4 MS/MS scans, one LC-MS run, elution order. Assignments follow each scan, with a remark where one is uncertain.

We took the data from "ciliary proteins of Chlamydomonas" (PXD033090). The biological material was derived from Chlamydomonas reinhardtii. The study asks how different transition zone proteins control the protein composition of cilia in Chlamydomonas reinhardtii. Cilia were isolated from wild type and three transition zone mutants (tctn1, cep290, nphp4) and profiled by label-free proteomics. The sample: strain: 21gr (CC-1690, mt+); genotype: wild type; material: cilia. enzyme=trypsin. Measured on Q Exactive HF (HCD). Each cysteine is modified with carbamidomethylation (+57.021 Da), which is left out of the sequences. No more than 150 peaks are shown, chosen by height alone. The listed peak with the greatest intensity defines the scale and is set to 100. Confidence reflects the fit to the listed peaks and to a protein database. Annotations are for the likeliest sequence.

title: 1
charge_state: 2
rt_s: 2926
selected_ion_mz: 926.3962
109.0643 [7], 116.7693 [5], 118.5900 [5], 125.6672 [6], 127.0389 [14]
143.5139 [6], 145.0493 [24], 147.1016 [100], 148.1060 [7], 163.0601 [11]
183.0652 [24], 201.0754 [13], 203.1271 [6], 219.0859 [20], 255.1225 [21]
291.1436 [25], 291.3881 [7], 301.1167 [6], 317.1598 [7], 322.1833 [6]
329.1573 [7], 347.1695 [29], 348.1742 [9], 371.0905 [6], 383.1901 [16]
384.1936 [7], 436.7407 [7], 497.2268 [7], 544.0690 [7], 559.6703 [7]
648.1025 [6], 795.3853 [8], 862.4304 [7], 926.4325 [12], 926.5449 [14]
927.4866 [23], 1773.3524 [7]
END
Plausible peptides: no reliable match

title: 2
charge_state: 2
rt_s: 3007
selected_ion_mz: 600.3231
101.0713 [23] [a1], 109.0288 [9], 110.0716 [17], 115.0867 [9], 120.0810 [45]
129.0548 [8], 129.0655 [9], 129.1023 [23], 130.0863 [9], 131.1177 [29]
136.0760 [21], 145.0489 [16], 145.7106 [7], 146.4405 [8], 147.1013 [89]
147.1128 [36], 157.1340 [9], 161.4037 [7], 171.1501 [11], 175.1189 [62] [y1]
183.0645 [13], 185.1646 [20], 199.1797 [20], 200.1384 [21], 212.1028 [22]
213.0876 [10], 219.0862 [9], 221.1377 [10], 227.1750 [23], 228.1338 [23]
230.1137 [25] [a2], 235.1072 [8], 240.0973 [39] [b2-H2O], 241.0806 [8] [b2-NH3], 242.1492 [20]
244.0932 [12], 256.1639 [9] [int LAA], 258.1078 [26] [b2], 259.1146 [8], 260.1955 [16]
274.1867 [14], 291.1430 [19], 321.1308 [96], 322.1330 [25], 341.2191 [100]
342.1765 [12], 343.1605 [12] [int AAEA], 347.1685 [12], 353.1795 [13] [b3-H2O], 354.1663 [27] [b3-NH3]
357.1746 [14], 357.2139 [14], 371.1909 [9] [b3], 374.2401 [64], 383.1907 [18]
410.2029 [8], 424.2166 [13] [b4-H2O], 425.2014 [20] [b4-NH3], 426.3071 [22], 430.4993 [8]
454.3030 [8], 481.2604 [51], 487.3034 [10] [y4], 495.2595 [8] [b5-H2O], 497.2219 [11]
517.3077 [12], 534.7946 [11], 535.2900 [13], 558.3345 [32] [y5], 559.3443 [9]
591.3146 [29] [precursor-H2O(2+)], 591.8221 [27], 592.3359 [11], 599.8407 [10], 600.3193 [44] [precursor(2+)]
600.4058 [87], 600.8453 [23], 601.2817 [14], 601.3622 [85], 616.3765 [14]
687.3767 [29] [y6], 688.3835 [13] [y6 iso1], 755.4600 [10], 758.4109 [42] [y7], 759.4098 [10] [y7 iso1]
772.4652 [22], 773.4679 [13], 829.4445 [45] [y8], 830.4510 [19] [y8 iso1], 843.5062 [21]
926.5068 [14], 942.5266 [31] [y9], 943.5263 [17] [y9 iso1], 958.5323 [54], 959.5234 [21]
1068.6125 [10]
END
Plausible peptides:
1) QELAAEAAQLR [very strong, 99%]
Precursor mass error: +0.9 ppm
Protein: Uncharacterized protein (CHLRE_12g522200v5, A0A2K3D479)

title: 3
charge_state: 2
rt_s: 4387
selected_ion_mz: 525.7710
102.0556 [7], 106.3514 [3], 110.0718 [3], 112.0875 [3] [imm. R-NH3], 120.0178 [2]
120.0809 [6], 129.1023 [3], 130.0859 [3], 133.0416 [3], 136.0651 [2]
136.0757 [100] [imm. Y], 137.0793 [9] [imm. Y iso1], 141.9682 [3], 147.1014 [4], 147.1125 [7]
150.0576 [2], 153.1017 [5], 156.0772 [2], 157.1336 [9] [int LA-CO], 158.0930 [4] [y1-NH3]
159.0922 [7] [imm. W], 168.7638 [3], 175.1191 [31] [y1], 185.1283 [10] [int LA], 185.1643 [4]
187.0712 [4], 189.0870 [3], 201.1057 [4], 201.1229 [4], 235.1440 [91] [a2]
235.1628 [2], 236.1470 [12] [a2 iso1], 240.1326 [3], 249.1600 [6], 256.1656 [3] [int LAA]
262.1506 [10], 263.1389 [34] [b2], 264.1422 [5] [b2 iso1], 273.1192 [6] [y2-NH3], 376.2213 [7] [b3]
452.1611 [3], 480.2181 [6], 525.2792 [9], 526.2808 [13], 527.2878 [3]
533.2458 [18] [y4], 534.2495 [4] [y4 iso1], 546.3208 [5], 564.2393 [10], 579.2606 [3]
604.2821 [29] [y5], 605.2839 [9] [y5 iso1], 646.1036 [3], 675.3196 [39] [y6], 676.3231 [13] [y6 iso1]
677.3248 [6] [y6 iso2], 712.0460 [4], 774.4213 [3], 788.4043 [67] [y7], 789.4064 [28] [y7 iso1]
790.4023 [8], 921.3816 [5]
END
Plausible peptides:
1) YVLAAGWDR [moderate, 80%]

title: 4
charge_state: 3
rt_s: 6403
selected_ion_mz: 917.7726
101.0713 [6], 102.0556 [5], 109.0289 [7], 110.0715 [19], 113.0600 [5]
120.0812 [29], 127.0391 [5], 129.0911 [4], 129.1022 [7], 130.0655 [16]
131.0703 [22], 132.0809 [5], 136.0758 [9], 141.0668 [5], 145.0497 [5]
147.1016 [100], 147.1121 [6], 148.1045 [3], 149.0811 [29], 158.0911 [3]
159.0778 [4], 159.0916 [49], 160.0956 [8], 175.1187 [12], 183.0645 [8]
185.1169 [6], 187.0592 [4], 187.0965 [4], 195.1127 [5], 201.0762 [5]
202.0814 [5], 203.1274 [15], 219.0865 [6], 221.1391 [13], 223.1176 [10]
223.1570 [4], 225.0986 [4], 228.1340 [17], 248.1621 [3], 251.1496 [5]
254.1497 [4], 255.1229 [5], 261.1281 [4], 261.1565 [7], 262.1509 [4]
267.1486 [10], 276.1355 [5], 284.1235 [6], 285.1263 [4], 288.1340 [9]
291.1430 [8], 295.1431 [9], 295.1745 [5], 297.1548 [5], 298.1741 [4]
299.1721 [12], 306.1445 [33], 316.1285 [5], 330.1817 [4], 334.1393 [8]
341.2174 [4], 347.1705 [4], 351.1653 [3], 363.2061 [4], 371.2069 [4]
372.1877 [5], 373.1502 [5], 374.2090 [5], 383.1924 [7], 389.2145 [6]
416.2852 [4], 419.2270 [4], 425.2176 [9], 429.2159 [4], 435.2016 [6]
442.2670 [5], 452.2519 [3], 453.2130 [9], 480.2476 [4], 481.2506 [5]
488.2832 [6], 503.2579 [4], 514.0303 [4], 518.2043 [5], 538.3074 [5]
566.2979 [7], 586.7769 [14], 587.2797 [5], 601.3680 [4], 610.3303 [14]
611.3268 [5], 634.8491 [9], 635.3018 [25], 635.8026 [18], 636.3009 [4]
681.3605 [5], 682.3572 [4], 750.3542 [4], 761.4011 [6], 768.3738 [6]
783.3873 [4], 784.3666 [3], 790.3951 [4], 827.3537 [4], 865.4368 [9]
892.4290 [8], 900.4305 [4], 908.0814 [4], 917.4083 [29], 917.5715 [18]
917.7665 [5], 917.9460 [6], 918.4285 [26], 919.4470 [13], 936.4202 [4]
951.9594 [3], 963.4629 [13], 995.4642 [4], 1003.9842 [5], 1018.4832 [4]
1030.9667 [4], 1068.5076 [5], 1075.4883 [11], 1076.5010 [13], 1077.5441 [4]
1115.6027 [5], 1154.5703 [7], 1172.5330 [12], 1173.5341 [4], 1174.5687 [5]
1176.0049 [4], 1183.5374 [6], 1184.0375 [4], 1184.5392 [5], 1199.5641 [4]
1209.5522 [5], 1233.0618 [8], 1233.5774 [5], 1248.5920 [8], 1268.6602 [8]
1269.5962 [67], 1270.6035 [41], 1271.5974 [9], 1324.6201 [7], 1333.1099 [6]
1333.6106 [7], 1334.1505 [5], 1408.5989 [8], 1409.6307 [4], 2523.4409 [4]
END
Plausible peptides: none found
A peptide near this m/z would explain some peaks: SAFFLPPPTEQNEETK (2+, m/z 917.95): y1 147.11, b2 159.08, y2 248.16, b3 306.14, b4 453.21, b5 566.30, y9 1075.49, y11 1269.60